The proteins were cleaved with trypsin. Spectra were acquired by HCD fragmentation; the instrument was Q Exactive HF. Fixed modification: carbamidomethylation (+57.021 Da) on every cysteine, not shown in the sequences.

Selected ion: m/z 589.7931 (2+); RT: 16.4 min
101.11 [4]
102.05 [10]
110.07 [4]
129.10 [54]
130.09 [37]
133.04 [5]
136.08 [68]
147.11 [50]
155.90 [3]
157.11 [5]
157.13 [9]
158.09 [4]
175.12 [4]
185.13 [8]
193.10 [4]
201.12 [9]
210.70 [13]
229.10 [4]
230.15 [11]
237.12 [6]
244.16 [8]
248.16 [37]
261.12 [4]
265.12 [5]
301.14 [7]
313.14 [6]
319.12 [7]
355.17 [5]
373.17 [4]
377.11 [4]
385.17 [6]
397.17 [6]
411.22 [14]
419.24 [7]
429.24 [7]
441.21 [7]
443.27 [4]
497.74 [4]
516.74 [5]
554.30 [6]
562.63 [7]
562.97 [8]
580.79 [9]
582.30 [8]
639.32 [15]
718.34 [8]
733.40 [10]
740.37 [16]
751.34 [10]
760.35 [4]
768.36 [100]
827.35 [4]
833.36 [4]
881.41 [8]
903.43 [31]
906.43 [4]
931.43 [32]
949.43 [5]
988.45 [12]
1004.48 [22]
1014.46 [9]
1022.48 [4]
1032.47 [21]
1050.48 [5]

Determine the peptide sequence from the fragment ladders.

A precursor at m/z 589.7931 with charge 2+ means a neutral mass of 1177.572 Da.

y series (read from the C-terminus; start 19.018, water plus a proton):
y1 147.11: +128.09 = K
y2 248.16: +101.05 = T
y3 411.22: +163.06 = Y
y? 760.35: +349.13 = a gap that fits W + Y (order open)
y? 1022.48: +262.13 = a gap that fits V + Y (order open)
What remains between the final y ion and the whole peptide (MH+)? 156.10 = R

Reading from the N-terminal end, the b series starts at a proton (1.007):
b? 419.24: +418.23 = a gap, not read here
b? 582.30: +163.06 = Y
b? 639.32: +57.02 = G
b? 768.36: +129.04 = E
b? 931.43: +163.07 = Y
b? 1032.47: +101.04 = T
What remains between the final b ion and the whole peptide (MH+, less water)? 128.10 = K

Putting the steps together: R[gap 262.13]YGEYTK. This is not a full sequence.

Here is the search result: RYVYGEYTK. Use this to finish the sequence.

262.13 = YV (calculated 262.132)
Whole peptide: calculated 1177.577 Da, measured 1177.572.

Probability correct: 99%
Fragment matches: 101.11 K immonium, 102.05 E immonium, 129.10 y1-H2O, 130.09 y1-NH3, 136.08 Y immonium, 147.11 y1, 230.15 y2-H2O, 237.12 internal YT-CO, 248.16 y2, 265.12 internal YT, 411.22 y3, 419.24 b3, 516.74 b8++, 580.79 p-H2O++, 582.30 b4, 639.32 b5, 740.37 a6, 751.34 b6-NH3, 760.35 y6, 768.36 b6, 903.43 a7, 931.43 b7, 1004.48 a8, 1014.46 b8-H2O, 1022.48 y8, 1032.47 b8